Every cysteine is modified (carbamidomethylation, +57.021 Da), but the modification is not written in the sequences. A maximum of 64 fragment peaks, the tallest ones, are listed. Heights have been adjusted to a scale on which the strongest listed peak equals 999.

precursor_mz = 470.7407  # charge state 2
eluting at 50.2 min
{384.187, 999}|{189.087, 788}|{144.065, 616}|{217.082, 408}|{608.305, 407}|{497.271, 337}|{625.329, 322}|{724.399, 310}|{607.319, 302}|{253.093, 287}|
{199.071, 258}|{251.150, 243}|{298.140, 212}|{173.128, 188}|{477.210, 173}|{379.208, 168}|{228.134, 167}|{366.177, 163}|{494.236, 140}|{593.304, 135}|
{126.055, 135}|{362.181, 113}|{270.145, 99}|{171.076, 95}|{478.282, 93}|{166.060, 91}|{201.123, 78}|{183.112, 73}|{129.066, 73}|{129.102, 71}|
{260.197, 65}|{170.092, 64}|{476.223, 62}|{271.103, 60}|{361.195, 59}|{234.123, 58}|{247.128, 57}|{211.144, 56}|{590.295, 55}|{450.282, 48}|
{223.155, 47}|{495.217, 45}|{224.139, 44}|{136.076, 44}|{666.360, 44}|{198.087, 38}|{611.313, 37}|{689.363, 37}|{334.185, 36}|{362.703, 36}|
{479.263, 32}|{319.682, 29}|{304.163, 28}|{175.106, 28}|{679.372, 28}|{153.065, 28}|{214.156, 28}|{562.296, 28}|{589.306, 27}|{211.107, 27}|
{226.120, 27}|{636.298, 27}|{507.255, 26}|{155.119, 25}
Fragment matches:
y2: 247.128
y3: 384.187
y4: 497.271
y5: 625.329
y6: 724.399
y6++: 362.703
b2: 217.082
y3-H2O: 366.177
y4-H2O: 479.263
y5-H2O: 607.319
y5-NH3: 608.305
y5-H2O++: 304.163
b2-H2O: 199.071
b3-H2O: 298.140
a2: 189.087
int(TV-CO): 173.128
int(TV-H2O): 183.112
int(TV): 201.123
int(IH-CO): 223.155
int(VQ): 228.134
int(IH): 251.150
int(HD): 253.093
int(QIH): 379.208
int(QIHD): 494.236
Possible sequences:
- DTVQIHDI (prob. 99%)
Modifications: none; Molecular formula: C40H65N11O15; Calculated mass: 939.4662 Da; Error: +0.7 ppm; Matched intensity: 68%; From protein: Fibrinogen gamma chain (FGG, P02679); Cleavage: one end was not made by the enzyme; Stretches of unproven order: D1-T2, D7-I8

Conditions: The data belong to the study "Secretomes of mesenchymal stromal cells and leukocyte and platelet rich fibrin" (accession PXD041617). Species of origin: Homo sapiens. The study compares the secreted proteome of human bone marrow mesenchymal stromal cells with that of leukocyte- and platelet-rich fibrin, an established growth-factor therapy, in the context of wound healing and regeneration. Conditioned media from three donors per group were analysed by label-free quantitative proteomics, with an additional pooled sample per group. Digestion enzyme: trypsin. The fragmentation method was HCD, and the measurements were made on LTQ Orbitrap Elite.